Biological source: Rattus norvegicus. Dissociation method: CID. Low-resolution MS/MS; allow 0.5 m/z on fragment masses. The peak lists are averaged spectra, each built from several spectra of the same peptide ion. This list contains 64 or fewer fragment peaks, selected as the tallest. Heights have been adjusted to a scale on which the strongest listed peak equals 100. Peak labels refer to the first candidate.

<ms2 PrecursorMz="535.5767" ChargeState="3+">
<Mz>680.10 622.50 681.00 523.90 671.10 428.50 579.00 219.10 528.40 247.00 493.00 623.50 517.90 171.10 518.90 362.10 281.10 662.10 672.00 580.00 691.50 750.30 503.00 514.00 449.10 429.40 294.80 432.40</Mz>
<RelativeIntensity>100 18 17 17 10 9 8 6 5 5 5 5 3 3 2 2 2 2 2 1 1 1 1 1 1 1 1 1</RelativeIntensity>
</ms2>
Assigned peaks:
680.10: y12^2+
622.50: y11^2+
671.10: y12-18^2+
428.50: y7^2+
579.00: y10^2+
219.10: a2
528.40: y9^2+
247.00: b2
493.00: y8^2+
362.10: b3
750.30: b7
Likeliest peptide: DMDSTAEGPIPC[Carbamidomethyl]RR
Certainty: very strong
From protein: Disks large-associated protein 4 (Dlgap4, P97839)
Order taken from the database: D1-M2, G8-R14